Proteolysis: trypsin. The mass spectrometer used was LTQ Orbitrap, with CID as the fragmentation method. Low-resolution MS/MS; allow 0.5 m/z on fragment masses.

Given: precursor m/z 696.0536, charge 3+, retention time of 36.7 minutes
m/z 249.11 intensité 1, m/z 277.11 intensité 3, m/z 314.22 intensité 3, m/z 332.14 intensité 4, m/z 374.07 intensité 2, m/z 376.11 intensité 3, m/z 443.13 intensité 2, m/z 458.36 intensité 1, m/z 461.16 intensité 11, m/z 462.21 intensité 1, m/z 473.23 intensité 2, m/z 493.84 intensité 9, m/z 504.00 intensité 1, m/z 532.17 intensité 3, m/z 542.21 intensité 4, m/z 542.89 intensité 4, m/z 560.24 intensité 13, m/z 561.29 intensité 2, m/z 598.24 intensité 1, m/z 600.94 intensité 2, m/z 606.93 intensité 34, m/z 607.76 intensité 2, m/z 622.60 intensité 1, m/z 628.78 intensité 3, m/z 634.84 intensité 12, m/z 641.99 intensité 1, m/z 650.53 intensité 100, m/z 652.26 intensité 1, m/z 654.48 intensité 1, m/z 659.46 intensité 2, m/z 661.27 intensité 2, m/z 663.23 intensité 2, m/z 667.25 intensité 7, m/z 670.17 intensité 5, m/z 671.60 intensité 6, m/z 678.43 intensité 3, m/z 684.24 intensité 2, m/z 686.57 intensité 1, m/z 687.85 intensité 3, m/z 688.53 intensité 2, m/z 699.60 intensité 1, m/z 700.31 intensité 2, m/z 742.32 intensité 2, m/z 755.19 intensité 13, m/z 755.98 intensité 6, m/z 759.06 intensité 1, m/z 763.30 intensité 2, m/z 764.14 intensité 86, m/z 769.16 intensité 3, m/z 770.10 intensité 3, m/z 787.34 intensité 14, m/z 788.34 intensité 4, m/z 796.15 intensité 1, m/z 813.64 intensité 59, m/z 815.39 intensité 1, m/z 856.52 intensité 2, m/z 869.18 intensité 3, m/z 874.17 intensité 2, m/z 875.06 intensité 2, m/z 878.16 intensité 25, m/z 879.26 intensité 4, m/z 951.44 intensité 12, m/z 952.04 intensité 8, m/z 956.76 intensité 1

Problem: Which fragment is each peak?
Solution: y(7)++ at 493.84, y(9)++ +PE at 606.93, y(10)++ +S at 650.53, y(12)++ +QV at 764.14, y(13)++ +V at 813.64, y(14)++ +E at 878.16, y(15)++ +F at 951.44, y(15)+++ at 634.84, b(3)+ +SPF at 332.14, b(4)+ +E at 461.16, b(5)+ +V at 560.24, b(7)+ +QV at 787.34, y(12)-H2O++ at 755.19, b(3)-H2O+ at 314.22, b(4)-H2O+ at 443.13, b(4)+ isotope at 462.21, b(5)+ isotope at 561.29, b(7)+ isotope at 788.34

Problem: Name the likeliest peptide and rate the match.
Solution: SPFEVQVSPEAGVQK[TMT6plex]VR
Certainty: 0.99